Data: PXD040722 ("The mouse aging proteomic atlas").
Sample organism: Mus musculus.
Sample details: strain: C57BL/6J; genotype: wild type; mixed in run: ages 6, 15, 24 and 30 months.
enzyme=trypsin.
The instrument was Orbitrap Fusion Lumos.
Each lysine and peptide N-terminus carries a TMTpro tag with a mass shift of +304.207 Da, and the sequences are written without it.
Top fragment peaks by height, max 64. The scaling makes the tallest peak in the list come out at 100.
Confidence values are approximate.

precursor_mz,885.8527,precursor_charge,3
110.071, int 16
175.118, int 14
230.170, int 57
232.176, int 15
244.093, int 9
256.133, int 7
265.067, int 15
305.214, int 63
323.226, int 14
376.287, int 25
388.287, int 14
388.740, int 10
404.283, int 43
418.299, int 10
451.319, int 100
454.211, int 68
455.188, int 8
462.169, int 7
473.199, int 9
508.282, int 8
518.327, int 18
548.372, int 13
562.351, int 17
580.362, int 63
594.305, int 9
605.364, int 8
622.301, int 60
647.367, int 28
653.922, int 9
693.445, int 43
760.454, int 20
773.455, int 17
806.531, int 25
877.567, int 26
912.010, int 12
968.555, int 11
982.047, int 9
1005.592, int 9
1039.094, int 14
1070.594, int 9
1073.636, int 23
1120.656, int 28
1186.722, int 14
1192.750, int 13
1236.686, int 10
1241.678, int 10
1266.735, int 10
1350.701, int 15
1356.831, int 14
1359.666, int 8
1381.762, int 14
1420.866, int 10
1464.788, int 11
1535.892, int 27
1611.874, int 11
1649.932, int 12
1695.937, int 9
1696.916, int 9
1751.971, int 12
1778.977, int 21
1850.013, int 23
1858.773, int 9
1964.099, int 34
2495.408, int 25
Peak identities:
451.32,y1 +K
580.36,y2 +E
693.45,y3 +I
806.53,y4 +L
877.57,y5 +A
1120.66,y7 +NE
1350.70,y9 +DD
404.28,b1 +V
518.33,b2 +N
647.37,b3 +E
760.45,b4 +L
1192.75,b5 +K
1420.87,b7 +LD
1535.89,b8 +D
1649.93,b9 +N
1778.98,b10 +E
1850.01,b11 +A
982.05,b12²⁺ +L
562.35,y2-H2O
376.29,a1
244.09,int. NE
305.21,cleaved tag
Matches:
1. VNELKLDDNEALIEK 0.99
Modified residues: only the fixed ones
Error: +1.9 ppm
Protein: Signal recognition particle subunit SRP54 (Srp54, P14576)
Species: Mus musculus